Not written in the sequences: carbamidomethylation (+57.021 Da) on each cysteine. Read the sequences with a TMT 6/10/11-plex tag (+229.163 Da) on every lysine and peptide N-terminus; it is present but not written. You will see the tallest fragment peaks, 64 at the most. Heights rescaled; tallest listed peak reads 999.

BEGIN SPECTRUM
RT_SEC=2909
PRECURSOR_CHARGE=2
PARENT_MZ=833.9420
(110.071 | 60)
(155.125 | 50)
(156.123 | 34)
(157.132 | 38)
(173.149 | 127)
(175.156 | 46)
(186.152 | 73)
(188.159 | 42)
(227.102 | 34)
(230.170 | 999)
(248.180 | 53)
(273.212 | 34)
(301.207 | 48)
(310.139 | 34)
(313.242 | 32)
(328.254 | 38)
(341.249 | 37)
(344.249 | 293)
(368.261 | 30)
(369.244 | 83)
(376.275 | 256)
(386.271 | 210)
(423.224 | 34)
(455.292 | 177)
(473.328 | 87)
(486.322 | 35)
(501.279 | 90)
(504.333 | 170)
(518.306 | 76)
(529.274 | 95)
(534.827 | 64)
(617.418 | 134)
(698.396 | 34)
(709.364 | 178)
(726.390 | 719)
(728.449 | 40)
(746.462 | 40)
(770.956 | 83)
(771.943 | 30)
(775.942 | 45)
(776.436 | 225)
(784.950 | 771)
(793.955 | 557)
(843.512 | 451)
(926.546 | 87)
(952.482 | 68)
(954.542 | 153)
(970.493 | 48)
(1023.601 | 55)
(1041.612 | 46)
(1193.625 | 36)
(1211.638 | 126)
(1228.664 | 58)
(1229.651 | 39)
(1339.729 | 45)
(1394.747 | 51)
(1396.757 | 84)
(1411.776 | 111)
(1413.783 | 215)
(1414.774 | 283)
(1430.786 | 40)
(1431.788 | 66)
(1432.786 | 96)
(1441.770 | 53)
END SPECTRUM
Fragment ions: y1 +K at 376.275 | y2 +Q at 504.333 | y3 +I at 617.418 | y4 +E at 746.462 | y5 +P at 843.512 | b1 +R at 386.271 | y2-H2O at 486.322 | y4-H2O at 728.449 | y6-H3PO4 at 926.546 | y7-H3PO4 at 1023.601 | b2-NH3 at 529.274 | b4-H3PO4 at 726.390 | b6-H3PO4 at 952.482 | b8-H3PO4 at 1193.625 | a2 at 518.306 | precursor-H3PO4²⁺ at 784.950 | cleaved tag at 230.170
Potential peptides: {"RCPT[+79.9663]PEIQK": "99%"}
Modifications: phosphorylation on T4
Formula: C63[13C]8H122N17[15N]2O22PS
Monoisotopic mass: 1665.8679 Da
Intensity explained: 50%
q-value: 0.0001
Organism: Homo sapiens
Measured neutral mass: 1665.869 Da
Residues whose order the peaks leave open: C2-T4

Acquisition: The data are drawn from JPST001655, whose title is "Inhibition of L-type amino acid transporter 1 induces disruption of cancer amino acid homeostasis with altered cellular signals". The biological source of the sample is Homo sapiens. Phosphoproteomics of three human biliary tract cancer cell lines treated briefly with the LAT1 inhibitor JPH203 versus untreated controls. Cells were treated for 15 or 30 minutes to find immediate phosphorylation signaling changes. Conditions of this sample: material: biliary tract cancer cells; strain: KKU-100; time: 15 min; extract: Fe(III)-IMAC phosphopeptide enrichment. Digestion was done with trypsin. Instrument | Q Exactive.